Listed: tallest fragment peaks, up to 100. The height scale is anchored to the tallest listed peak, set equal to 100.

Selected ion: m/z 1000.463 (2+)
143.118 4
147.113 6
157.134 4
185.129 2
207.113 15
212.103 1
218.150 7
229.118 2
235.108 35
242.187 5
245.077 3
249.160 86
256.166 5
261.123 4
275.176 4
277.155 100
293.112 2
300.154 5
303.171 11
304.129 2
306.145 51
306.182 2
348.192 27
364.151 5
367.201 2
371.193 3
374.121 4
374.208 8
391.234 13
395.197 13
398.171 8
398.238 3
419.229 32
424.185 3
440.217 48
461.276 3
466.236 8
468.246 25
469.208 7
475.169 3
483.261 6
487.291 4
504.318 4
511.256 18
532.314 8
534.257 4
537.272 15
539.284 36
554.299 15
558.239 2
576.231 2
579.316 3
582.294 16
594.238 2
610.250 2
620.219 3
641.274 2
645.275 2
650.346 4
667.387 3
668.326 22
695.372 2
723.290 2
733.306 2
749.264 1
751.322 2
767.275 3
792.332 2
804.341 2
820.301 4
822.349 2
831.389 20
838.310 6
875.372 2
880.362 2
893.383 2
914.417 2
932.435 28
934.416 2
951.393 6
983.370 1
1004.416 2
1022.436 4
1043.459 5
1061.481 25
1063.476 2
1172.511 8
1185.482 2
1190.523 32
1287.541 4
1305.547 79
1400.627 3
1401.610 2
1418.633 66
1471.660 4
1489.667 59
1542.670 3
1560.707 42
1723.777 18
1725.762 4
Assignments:
- 147.113: y1 +K
- 218.150: y2 +A
- 468.246: y4 +YS
- 539.284: y5 +A
- 668.326: y6 +E
- 831.389: y7 +Y
- 932.435: y8 +T
- 1061.481: y9 +E
- 1190.523: y10 +E
- 1305.547: y11 +D
- 1418.633: y12 +L
- 1489.667: y13 +A
- 1560.707: y14 +A
- 1723.777: y15 +Y
- 277.155: b2 +YL
- 440.217: b3 +Y
- 511.256: b4 +A
- 582.294: b5 +A
- 695.372: b6 +L
- 1172.511: y10-H2O
- 1287.541: y11-H2O
- 1400.627: y12-H2O
- 1401.610: y12-NH3
- 1471.660: y13-H2O
- 249.160: a2
- 483.261: a4
- 554.299: a5
- 157.134: int AL-CO
- 185.129: int AL
- 207.113: int YA-CO
- 229.118: int LD
- 235.108: int YA
- 245.077: int DE
- 256.166: int AAL
- 293.112: int YE
- 300.154: int ALD
- 306.145: int YAA
- 348.192: int LYA
- 364.151: int YEA
- 371.193: int AALD
- 374.121: int DEE
- 419.229: int LYAA
- 475.169: int DEET
Leading candidate: YLYAALDEETYEAYSAK
Confidence: very strong
Modified residues: none
Formula: C92H130N18O32
Calculated monoisotopic mass: 1998.9099 Da
Matched intensity: 81%
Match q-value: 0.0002

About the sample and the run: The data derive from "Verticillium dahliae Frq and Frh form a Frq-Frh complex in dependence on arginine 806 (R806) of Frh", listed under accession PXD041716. The sample originates from Verticillium dahliae JR2. The sample: strain: JR2; material: mycelium; medium: simulated xylem medium; time: 2 days; extract: GFP pull-down eluate. Proteins were digested with trypsin. Note that the instrument was Q Exactive HF. The software merged each recognised isotope cluster into one peak at charge 1.